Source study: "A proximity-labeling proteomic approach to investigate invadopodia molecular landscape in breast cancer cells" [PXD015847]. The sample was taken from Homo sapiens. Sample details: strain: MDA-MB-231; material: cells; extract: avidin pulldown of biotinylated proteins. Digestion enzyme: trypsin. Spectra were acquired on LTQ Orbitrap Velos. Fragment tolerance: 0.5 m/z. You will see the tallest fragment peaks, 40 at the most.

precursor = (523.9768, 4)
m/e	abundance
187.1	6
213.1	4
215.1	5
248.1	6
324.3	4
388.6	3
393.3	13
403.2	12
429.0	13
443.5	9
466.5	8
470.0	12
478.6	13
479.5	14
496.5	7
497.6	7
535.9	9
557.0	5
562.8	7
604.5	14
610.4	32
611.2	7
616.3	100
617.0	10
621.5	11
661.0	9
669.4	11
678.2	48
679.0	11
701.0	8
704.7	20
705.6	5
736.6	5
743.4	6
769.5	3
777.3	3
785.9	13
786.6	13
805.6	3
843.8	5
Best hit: SC[+57.0215]C[+57.0215]DYSLHVDISE[+57.0215]WHK
Estimated probability: 40%
Other candidates: SC[+57.0215]C[+57.0215]DYSLHVDISEWH[+57.0215]K (confidence 30%)
The doubt is over which residue is modified.
Interpreted peaks (first sequence): b2 248.1 | y9 3+ 403.2 | y6 2+ 429.0 | y11 3+ or y3 470.0 | y8 2+ 535.9 | y13 3+ 562.8 | y9 2+ 604.5 | b10-H2O 2+ 610.4 | y14 3+ 616.3 | y10 2+ 661.0 | y15 3+ 669.4 | y11 2+ 704.7 | y5 743.4 | y12 2+ 785.9